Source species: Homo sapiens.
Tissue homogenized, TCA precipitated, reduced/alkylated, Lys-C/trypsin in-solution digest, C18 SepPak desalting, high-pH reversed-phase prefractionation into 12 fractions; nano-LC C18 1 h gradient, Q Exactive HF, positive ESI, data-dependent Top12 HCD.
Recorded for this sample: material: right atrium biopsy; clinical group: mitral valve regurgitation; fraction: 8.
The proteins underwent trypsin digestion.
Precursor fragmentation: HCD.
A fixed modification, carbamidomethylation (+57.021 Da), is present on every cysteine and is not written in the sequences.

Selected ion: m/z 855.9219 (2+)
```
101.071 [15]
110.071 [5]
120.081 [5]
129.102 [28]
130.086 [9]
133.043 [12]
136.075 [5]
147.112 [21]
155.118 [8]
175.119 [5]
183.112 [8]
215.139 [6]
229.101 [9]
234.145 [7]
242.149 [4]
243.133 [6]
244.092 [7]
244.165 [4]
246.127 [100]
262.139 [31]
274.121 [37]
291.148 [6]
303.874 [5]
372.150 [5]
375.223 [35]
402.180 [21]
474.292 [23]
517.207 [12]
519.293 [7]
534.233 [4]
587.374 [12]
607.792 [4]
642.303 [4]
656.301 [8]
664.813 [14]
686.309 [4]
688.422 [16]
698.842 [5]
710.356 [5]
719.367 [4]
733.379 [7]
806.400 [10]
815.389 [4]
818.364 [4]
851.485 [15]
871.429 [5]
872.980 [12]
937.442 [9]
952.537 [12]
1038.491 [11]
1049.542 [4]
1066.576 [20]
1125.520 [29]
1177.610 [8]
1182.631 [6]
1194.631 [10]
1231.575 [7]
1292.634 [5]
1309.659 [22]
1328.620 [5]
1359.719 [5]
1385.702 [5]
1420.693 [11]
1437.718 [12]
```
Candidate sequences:
#1 CLQDQNTYTLVIDK	99%
Molecular formula: C73H119N19O26S | Theoretical neutral mass: 1709.8294 Da | Intensity explained: 69% | Neutral mass: 1709.829 Da | Order not shown by the fragments: C1-L2
Peaks accounted for: 101.071 is imm. Q; 129.102 is y1-H2O; 130.086 is y1-NH3; 133.043 is a1; 136.075 is imm. Y; 147.112 is y1; 215.139 is int. TL; 242.149 is int. LQ; 244.092 is int. QD; 246.127 is a2; 262.139 is y2; 274.121 is b2; 372.150 is int. QDQ; 375.223 is y3; 402.180 is b3; 474.292 is y4; 517.207 is b4; 587.374 is y5; 688.422 is y6; 710.356 is y12-H2O++; 719.367 is y12++; 851.485 is y7; 952.537 is y8; 1049.542 is y9-NH3; 1066.576 is y9; 1177.610 is y10-NH3; 1194.631 is y10; 1292.634 is y11-NH3; 1309.659 is y11; 1420.693 is y12-NH3; 1437.718 is y12